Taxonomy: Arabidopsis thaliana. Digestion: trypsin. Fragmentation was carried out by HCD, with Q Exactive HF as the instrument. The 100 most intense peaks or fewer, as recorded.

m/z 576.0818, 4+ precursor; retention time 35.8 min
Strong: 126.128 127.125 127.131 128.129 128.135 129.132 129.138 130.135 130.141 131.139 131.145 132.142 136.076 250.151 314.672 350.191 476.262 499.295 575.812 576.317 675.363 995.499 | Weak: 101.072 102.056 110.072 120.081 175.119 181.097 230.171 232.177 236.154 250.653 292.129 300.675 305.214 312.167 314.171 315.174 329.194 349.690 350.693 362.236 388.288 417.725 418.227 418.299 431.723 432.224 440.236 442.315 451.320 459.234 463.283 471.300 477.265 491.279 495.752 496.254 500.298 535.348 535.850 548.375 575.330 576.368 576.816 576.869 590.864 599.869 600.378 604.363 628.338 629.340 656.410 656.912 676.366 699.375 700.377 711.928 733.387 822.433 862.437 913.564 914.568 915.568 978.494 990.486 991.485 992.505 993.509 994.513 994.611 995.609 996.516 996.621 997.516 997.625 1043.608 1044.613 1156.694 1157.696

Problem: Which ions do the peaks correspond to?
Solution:
  451.320 y1 +K[+304.2071]
  442.315 y2++ +K[+304.2071]
  535.348 y4++ +GE
  599.869 y5++ +E
  656.410 y6++ +L
  362.236 b1 +[+304.2071]-G
  499.295 b2 +H
  250.151 b2++
  628.338 b3 +E
  314.672 b3++
  699.375 b4 +A
  350.191 b4++
  862.437 b5 +Y
  431.723 b5++
  495.752 b6++ +Q
  590.864 y5-H2O++
  711.928 y7-NH3++
  471.300 a2
  292.129 YQ internal
  101.072 imm Q
  102.056 imm E
  110.072 imm H
  136.076 imm Y
  305.214 intact tag
  126.128 reporter ion
  127.125 reporter ion
  127.131 reporter ion
  128.129 reporter ion
  128.135 reporter ion
  129.132 reporter ion
  129.138 reporter ion
  130.135 reporter ion
  130.141 reporter ion
  131.139 reporter ion
  131.145 reporter ion
  132.142 reporter ion
  250.653 b2++ 13C
  315.174 b3++ 13C
  350.693 b4++ 13C
  432.224 b5++ 13C
  496.254 b6++ 13C
  500.298 b2 13C
  535.850 y4++ 13C
  629.340 b3 13C
  656.912 y6++ 13C
  700.377 b4 13C

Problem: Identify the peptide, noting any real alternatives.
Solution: [+304.2071]-GHEAYQLEGEK[+304.2071]K[+304.2071] (very high, 99%)
Further peaks fit a co-eluting peptide: [+304.2071]-GTPDFPGR [z=2] - y1 175.119, y3 329.194, b2 463.283, y4 476.262, b4 675.363, b5 822.433